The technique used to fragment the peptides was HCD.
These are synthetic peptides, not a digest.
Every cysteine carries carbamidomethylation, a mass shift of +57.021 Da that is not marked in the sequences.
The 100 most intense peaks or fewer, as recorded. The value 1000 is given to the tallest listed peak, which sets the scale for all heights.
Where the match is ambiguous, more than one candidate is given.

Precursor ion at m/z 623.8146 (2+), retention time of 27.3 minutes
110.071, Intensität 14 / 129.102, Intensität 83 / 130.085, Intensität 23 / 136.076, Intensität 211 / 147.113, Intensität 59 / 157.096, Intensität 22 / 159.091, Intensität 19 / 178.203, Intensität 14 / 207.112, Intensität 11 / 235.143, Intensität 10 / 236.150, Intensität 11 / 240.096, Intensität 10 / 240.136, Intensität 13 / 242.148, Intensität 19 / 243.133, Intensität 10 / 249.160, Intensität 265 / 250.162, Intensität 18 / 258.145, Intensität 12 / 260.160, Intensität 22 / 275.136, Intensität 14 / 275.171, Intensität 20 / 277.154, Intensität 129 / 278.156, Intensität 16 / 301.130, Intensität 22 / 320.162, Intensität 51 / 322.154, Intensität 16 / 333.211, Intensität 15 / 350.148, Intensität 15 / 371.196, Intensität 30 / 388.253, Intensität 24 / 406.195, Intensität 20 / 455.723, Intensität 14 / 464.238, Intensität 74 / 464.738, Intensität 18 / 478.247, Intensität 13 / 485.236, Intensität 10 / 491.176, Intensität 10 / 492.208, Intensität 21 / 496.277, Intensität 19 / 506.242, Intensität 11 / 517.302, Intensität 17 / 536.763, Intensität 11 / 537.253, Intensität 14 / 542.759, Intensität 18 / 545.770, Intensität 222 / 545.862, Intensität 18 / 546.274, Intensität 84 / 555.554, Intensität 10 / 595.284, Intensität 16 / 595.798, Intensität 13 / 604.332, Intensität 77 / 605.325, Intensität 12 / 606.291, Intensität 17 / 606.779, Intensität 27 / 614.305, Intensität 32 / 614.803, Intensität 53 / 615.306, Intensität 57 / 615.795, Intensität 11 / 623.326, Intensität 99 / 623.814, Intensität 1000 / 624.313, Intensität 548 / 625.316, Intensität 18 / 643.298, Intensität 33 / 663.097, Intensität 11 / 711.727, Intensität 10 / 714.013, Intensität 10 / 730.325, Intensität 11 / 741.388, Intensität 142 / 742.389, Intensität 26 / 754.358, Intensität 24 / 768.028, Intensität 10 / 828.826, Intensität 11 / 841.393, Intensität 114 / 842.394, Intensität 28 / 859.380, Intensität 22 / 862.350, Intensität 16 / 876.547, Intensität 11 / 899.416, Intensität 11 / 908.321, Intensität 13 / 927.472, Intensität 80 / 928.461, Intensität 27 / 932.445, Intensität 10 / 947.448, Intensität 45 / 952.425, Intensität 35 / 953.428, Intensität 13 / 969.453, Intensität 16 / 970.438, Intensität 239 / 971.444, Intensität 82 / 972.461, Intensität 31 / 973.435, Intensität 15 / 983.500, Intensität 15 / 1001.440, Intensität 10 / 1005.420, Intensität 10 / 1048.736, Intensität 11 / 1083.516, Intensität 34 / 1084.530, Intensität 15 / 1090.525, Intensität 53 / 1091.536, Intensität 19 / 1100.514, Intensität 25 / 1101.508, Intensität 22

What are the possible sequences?
GVYWHSELQK
How sure: 0.99

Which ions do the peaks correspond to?
147.113,y1
275.171,y2
388.253,y3
517.302,y4
604.332,y5
741.388,y6
371.196,y6++
927.472,y7
464.238,y7++
1090.525,y8
545.770,y8++
157.096,b2
320.162,b3
506.242,b4
643.298,b5
322.154,b5++
730.325,b6
859.380,b7
972.461,b8
1100.514,b9
130.085,y1-NH3
258.145,y2-NH3
455.723,y7-NH3++
536.763,y8-H2O++
537.253,y8-NH3++
129.102,a2
478.247,a4
614.803,p-H2O++
615.306,p-NH3++
623.814,p++
242.148,internal-LQ
243.133,internal-EL
350.148,internal-YW
110.071,immonium H
136.076,immonium Y
159.091,immonium W
464.738,y7++ isotope
546.274,y8++ isotope
624.313,p++ isotope
742.389,y6 isotope
1091.536,y8 isotope
1101.508,b9 isotope

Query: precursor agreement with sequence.
The deviation from the calculated m/z of 623.8144 is +0.3 ppm.

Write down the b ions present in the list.
b2, b3, b4, b5, b6, b7, b8 and b9.

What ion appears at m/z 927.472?
m/z 927.472: y7, the last 7 residues (WHSELQK), charge 1+.

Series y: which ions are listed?
y1, y2, y3, y4, y5, y6, y7 and y8.